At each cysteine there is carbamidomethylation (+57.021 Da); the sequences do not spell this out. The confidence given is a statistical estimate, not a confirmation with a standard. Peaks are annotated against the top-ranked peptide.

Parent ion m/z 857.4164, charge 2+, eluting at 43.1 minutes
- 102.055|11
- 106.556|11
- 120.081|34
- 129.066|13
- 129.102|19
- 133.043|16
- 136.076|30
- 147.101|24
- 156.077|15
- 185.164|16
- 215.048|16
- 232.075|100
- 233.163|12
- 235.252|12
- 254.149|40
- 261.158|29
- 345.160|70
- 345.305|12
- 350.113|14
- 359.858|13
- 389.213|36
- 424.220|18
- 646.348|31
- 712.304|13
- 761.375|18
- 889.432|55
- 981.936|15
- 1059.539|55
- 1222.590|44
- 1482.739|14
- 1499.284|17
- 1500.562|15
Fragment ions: 120.081 [imm. F] | 129.066 [GA internal] | 129.102 [y1-H2O] | 133.043 [imm. C(cam)] | 136.076 [imm. Y] | 232.075 [b2] | 261.158 [y2] | 345.160 [b3] | 389.213 [y4] | 424.220 [LFY internal] | 646.348 [y7] | 712.304 [b6] | 761.375 [y8] | 889.432 [y10] | 1059.539 [y12] | 1222.590 [y13] | 1482.739 [y15]
Candidate sequences:
  ACLFYGLGADGTVGANK	0.99
PTMs: only the fixed ones; Formula: C75H116N20O24S; Monoisotopic mass: 1712.8192 Da; Precursor mass error: -0.6 ppm; Share of listed intensity explained: 71%; Stretches of unproven order: A1-C2, G8-A9, G11-V13, G14-A15, N16-K17

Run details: Enzyme used for proteolysis: trypsin. For these measurements the instrument was Q Exactive HF and fragmentation was done by HCD.